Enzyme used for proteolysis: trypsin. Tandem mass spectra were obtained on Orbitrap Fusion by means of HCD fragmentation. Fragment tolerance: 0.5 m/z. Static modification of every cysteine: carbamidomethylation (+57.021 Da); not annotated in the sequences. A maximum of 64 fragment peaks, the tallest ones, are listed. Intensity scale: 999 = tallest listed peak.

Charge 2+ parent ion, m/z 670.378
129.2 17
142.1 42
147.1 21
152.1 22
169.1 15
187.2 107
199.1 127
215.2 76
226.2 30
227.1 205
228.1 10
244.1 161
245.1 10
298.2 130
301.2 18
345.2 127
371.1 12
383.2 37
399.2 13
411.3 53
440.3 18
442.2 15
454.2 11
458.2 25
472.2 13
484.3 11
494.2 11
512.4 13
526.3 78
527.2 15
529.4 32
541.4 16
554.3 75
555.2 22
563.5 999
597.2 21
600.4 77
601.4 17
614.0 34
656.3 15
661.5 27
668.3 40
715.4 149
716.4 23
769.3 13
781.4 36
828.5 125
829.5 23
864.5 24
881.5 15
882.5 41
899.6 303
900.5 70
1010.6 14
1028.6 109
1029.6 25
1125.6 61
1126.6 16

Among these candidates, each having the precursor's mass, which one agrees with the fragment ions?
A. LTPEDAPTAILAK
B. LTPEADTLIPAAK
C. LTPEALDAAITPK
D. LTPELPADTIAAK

C
The b and y ions that match come to 7 for A, 9 for B, 16 for C and 9 for D.

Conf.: 99%
Fragment assignments: 147.1 [y1+], 187.2 [a2+], 215.2 [b2+], 226.2 [y2-H2O+], 227.1 [y2-NH3+], 244.1 [y2+], 345.2 [y3+], 458.2 [y4+], 529.4 [y5+], 554.3 [y11-H2O++], 563.5 [y11++], 600.4 [y6+], 601.4 [y6+ isotope], 614.0 [y12++], 661.5 [prec-H2O++], 715.4 [y7+], 716.4 [y7+ isotope], 828.5 [y8+], 829.5 [y8+ isotope], 864.5 [b9-H2O+], 899.6 [y9+], 900.5 [y9+ isotope], 1028.6 [y10+], 1029.6 [y10+ isotope], 1125.6 [y11+], 1126.6 [y11+ isotope]